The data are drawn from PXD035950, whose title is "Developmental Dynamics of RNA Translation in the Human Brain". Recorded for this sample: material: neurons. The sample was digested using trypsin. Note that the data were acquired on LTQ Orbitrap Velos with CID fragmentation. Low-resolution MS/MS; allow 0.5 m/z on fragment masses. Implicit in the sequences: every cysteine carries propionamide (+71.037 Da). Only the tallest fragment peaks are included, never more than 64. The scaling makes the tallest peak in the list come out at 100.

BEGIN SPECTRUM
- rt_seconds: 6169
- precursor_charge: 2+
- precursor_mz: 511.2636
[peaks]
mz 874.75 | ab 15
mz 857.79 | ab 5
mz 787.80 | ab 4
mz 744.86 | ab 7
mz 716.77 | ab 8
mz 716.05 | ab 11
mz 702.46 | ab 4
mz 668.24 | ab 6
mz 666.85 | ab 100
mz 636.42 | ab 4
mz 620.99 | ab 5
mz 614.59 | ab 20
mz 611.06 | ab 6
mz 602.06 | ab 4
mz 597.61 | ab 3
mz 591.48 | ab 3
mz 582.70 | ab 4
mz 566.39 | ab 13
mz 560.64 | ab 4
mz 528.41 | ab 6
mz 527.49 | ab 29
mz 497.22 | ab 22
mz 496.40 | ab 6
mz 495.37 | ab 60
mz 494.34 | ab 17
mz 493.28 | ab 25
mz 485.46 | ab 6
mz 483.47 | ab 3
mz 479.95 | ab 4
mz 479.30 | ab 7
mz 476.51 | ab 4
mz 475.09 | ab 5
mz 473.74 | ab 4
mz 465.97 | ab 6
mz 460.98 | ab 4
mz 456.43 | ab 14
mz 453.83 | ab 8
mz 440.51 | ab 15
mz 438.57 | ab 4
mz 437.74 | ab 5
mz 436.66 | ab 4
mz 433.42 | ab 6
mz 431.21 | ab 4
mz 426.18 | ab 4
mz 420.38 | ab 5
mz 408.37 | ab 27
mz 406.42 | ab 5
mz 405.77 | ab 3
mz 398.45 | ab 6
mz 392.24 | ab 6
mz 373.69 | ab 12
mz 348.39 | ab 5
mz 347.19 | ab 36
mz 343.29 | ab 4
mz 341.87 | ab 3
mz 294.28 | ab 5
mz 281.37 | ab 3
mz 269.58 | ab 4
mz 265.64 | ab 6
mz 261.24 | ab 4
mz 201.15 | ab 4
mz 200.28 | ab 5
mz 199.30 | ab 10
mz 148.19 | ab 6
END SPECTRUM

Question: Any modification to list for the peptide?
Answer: None.

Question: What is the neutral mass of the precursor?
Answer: It is 1020.513 Da, since (m/z − 1.00728) × 2 gives that value.

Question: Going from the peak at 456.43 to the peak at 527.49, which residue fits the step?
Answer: Observed 71.06, residue mass 71.04, matched to alanine (A).

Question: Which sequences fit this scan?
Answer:
- DINLASFIE | almost certain

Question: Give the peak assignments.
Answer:
| m/z | ion |
|---|---|
| 148.19 | y1 |
| 261.24 | y2 |
| 343.29 | b3 |
| 408.37 | y3 |
| 456.43 | b4 |
| 495.37 | y4 |
| 496.40 | y4 iso1 |
| 527.49 | b5 |
| 528.41 | b5 iso1 |
| 566.39 | y5 |
| 614.59 | b6 |
| 874.75 | b8 |